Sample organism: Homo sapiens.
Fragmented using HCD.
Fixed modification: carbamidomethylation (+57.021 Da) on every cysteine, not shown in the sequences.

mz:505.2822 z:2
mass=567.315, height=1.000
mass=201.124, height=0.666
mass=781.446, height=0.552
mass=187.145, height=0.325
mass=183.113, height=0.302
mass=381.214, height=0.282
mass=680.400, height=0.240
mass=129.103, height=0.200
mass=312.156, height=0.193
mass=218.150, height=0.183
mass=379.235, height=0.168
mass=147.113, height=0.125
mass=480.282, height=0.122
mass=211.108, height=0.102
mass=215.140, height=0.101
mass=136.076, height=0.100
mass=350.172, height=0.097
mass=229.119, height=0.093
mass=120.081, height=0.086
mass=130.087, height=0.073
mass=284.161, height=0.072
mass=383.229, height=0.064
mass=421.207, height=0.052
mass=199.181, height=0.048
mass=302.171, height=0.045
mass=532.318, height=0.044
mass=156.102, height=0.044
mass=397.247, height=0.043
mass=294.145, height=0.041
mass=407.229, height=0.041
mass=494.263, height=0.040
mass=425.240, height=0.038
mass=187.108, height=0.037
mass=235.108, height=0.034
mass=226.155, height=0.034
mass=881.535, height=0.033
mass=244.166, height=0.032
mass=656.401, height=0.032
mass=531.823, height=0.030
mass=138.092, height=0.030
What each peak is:
147.113 y1 +K
218.150 y2 +A
381.214 y3 +Y
480.282 y4 +V
567.315 y5 +S
284.161 y5^2
680.400 y6 +I
781.446 y7 +T
229.119 b2 +EV
129.103 y1-H2O
130.087 y1-NH3
211.108 b2-H2O
312.156 b3-H2O
425.240 b4-H2O
201.124 a2
302.171 a3
187.108 internal SV
187.145 internal TI-CO
215.140 internal TI
235.108 internal YA
350.172 internal SVY
421.207 internal SVYA
136.076 Y immonium
Best candidate: EVTISVYAK
Posterior probability: 0.99
Calculated monoisotopic mass: 1008.5492 Da
Precursor error: +0.7 ppm
Matched intensity: 81%
Species: Homo sapiens
Neutral mass: 1008.550 Da